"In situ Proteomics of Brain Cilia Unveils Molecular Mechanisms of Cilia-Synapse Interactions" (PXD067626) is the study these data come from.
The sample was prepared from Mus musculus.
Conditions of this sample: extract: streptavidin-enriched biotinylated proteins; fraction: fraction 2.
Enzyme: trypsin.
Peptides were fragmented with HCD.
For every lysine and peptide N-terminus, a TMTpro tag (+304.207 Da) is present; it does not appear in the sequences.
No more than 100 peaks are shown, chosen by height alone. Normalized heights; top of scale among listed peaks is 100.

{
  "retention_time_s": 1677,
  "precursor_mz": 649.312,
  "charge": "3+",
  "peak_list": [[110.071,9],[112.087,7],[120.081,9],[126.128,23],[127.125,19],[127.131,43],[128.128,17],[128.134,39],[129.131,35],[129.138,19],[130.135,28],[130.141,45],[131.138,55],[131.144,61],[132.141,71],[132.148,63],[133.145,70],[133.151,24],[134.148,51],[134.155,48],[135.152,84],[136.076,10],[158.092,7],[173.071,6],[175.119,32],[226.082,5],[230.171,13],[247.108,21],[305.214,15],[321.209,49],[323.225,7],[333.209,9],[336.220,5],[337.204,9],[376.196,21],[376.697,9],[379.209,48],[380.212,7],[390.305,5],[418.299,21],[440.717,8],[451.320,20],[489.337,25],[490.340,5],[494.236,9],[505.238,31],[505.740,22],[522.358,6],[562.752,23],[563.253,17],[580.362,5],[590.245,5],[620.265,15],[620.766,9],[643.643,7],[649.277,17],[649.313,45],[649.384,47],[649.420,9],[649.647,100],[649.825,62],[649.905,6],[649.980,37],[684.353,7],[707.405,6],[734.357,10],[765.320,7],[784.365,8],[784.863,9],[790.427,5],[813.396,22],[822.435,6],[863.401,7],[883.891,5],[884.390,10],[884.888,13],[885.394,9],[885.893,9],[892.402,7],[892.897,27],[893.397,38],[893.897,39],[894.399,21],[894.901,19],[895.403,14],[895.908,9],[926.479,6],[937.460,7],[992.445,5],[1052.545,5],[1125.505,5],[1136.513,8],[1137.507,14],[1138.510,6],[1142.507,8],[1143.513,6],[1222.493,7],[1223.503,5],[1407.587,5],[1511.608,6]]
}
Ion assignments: 175.119 y1 +R, 379.209 y3 +GF, 494.236 y4 +D, 376.196 y6 2+ +TR, 440.717 y7 2+ +E, 505.238 y8 2+ +E, 562.752 y9 2+ +D, 620.265 y10 2+ +D, 418.299 b1 +I, 489.337 b2 +A, 707.405 b3 +W(+31.99), 822.435 b4 +D, 937.460 b5 +D, 784.365 b10 2+, 158.092 y1-NH3, 734.357 y6-NH3, 863.401 y7-NH3, 992.445 y8-NH3, 1222.493 y10-NH3, 1511.608 y12-NH3, 390.305 a1, 649.313 prec 3+, 112.087 imm R-NH3, 120.081 imm F, 305.214 whole tag, 126.128 reporter ion, 127.125 reporter ion, 127.131 reporter ion, 128.128 reporter ion, 128.134 reporter ion, 129.131 reporter ion, 129.138 reporter ion, 130.135 reporter ion, 130.141 reporter ion, 131.138 reporter ion, 131.144 reporter ion, 132.141 reporter ion, 132.148 reporter ion, 133.145 reporter ion, 133.151 reporter ion, 134.148 reporter ion, 134.155 reporter ion, 135.152 reporter ion, 376.697 y6 2+ iso1, 380.212 y3 iso1, 490.340 b2 iso1, 505.740 y8 2+ iso1, 563.253 y9 2+ iso1, 620.766 y10 2+ iso1, 649.647 prec 3+ iso1, 649.980 prec 3+ iso2, 784.863 b10 2+ iso1, 1223.503 y10-NH3 iso1
Assignment: IAW(+31.99)DDEETRDGFR
Confidence in the match: probable, 90%
Chemical formula: C77[13C]7H125N21[15N]2O30
Theoretical neutral mass: 1944.9138 Da
Share of listed intensity explained: 68%
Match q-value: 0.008
Organism: Mus musculus
Observed mass: 1944.914 Da